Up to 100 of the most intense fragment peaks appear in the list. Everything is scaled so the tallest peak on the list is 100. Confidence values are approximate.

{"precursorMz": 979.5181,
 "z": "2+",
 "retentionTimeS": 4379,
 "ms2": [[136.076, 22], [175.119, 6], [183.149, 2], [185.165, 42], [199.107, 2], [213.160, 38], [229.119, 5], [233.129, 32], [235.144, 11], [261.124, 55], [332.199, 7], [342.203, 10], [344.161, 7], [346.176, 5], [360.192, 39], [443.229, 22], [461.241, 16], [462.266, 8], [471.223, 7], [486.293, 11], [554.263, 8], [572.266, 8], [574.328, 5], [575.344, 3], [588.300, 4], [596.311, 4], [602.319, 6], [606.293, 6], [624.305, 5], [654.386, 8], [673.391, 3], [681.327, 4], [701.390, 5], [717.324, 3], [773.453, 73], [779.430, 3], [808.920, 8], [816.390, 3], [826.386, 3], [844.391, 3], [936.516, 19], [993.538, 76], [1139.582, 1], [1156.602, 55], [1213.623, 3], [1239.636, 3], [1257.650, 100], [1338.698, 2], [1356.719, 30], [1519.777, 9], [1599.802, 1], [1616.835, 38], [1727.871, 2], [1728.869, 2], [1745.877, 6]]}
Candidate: IVEPYVTYGYPTLSTVR
Confidence: confident, 99%
PTMs: none; Theoretical neutral mass: 1957.0197 Da; Intensity explained: 85%; Protein match: 60S ribosomal protein L7, putative (PF3D7_0307200, O97250); Species: Plasmodium falciparum; Neutral mass: 1957.022 Da; Order not fixed by the main ion series: I1-V2, P11-L13, S14-V16
Fragment annotation:
- 1257.650: y11
- 993.538: y9
- 773.453: y7
- 1156.602: y10
- 261.124: PY internal
- 185.165: a2
- 360.192: PYV internal
- 1616.835: y14
- 213.160: b2
- 233.129: PY-CO internal
- 1356.719: y12
- 136.076: immonium Y
- 936.516: y8
- 461.241: PYVT internal
- 342.203: b3
- 1519.777: y13
- 808.920: y14++
- 462.266: y4
- 602.319: b5
- 175.119: y1
- 1745.877: y15
- 229.119: VE internal
- 701.390: b6
- 624.305: PYVTY internal
- 574.328: a5
- 681.327: PYVTYG internal
- 673.391: a6
- 1239.636: y11-H2O
- 1728.869: y15-H2O isotope
- 199.107: PT internal
- 1727.871: y15-H2O
- 1338.698: y12-H2O
- 1599.802: y14-NH3
- 1139.582: y10-NH3

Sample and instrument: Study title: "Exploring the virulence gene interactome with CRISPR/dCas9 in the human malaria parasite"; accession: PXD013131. organism=Plasmodium falciparum 3D7. Sample details: strain: 3D7. Cleavage enzyme: trypsin. The fragmentation method was HCD, and the measurements were made on Q Exactive HF-X.